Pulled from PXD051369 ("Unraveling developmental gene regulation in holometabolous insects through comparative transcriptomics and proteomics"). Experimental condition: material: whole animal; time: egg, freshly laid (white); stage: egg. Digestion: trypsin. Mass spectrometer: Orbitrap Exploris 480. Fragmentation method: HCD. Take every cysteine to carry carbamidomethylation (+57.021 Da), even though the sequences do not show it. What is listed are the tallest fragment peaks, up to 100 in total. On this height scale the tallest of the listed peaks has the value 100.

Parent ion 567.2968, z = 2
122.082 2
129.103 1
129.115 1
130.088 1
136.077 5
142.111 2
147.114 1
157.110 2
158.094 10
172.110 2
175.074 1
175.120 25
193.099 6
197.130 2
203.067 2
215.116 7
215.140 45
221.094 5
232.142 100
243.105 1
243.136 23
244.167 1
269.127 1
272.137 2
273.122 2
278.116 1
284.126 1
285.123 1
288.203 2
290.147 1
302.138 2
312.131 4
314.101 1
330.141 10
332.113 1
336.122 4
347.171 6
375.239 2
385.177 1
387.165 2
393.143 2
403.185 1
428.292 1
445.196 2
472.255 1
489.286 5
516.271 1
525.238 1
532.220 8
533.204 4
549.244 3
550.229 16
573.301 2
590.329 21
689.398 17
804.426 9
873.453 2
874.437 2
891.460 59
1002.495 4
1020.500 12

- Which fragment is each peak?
  175.120 -> y1, 288.203 -> y2, 375.239 -> y3, 489.286 -> y4, 590.329 -> y5, 689.398 -> y6, 804.426 -> y7, 891.460 -> y8, 1020.500 -> y9, 243.136 -> b2, 445.196 -> b4, 157.110 -> y1-H2O, 158.094 -> y1-NH3, 472.255 -> y4-NH3, 573.301 -> y5-NH3, 873.453 -> y8-H2O, 874.437 -> y8-NH3, 1002.495 -> y9-H2O, 215.140 -> a2, 175.074 -> internal SD-CO, 203.067 -> internal SD, 284.126 -> internal SDV-H2O, 302.138 -> internal SDV, 314.101 -> internal ESD-H2O, 332.113 -> internal ESD, 403.185 -> internal SDVT, 129.115 -> immonium R

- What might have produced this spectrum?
  #1 LESDVTNSIR 99%

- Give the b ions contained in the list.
  b2 and b4.